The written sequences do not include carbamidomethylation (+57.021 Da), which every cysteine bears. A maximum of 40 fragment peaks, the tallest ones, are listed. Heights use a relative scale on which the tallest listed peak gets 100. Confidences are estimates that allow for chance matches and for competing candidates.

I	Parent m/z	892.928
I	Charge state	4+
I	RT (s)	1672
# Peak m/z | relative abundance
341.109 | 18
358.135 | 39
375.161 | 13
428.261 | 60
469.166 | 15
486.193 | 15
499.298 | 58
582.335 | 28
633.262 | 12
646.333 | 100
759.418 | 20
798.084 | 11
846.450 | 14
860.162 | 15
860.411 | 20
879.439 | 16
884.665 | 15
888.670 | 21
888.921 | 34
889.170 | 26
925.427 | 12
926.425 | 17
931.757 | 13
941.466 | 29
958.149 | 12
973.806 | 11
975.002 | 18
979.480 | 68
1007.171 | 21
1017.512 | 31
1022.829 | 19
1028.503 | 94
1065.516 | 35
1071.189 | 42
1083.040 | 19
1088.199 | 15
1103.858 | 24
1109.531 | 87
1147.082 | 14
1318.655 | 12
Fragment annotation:
m/z 341.109: b4-NH3
m/z 358.135: b4
m/z 428.261: y4
m/z 469.166: b5-NH3
m/z 486.193: b5
m/z 499.298: y5
m/z 582.335: y6-CH4SO
m/z 633.262: b6
m/z 646.333: y6
m/z 759.418: y7
m/z 798.084: y21^3
m/z 846.450: y8
m/z 879.439: y23^3
m/z 888.670: prec-NH3^4
m/z 888.921: prec-NH3^4 M+1
m/z 889.170: prec-NH3^4 M+2
m/z 941.466: y24^3
m/z 975.002: y17^2
m/z 979.480: y25^3
m/z 1017.512: y10
m/z 1028.503: y26^3
m/z 1071.189: y27^3
m/z 1083.040: y19^2
m/z 1109.531: y28^3
m/z 1147.082: y20^2
m/z 1318.655: y23^2
Best candidate: GGQDQFNWEDVKTDKQRENYLGNSLM(ox)APVGR - 99%
Modified residues: oxidation on M26; Monoisotopic mass: 3567.6801 Da; Backbone bonds with an ion: 16 of 30; From protein: Multiple myeloma tumor-associated protein 2 (MMTAG2, Q9BU76); Neutral mass: 3567.683 Da

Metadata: Sample from Homo sapiens. Sample conditions: strain: HEK293T; material: cells. Proteins were cut into peptides with trypsin. Fragmentation used: HCD.